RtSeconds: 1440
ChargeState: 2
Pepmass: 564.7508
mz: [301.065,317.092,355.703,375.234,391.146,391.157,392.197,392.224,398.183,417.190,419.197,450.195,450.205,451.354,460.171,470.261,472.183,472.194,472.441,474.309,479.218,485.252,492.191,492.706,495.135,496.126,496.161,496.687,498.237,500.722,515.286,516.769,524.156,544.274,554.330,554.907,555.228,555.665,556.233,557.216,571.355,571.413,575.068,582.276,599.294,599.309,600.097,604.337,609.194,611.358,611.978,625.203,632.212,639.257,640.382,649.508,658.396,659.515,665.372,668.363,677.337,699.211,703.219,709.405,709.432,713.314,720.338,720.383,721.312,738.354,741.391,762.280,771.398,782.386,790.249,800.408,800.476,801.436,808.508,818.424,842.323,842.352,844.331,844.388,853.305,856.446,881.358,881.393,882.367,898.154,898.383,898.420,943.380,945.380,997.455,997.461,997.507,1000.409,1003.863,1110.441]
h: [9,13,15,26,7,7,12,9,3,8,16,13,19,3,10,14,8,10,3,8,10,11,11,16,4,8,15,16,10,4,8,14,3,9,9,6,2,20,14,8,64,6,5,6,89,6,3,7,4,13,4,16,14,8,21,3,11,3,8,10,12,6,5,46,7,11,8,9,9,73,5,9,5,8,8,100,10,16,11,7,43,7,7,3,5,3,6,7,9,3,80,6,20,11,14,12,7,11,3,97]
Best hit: MVC[+57.0215]S[+79.9663]PVTVR, very strong
Elemental formula: C43H78N13O16PS2
Theoretical neutral mass: 1127.4869 Da
Mass error: +0.2 ppm
Matched intensity: 31%
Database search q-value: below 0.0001
Observed mass: 1127.487 Da
Fragment assignments: 375.234: y3, 571.355: y5, 738.354: y6, 898.383: y7, 997.455: y8, 391.146: b3, 554.330: y5-17, 640.382: y6-98, 720.338: y6-18, 800.408: y7-98, 881.358: y7-17, 460.171: b4-98, 557.216: b5-98, 556.233: precursor-17^2, 524.156: int(VC[+57.0215]S[+79.9663]P)

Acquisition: The sample was taken from Homo sapiens. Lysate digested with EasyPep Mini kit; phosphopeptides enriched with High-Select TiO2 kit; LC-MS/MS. The sample: strain: HEK293T; material: cell lysate; extract: TiO2 phosphopeptide enrichment. Proteolytic enzyme: trypsin.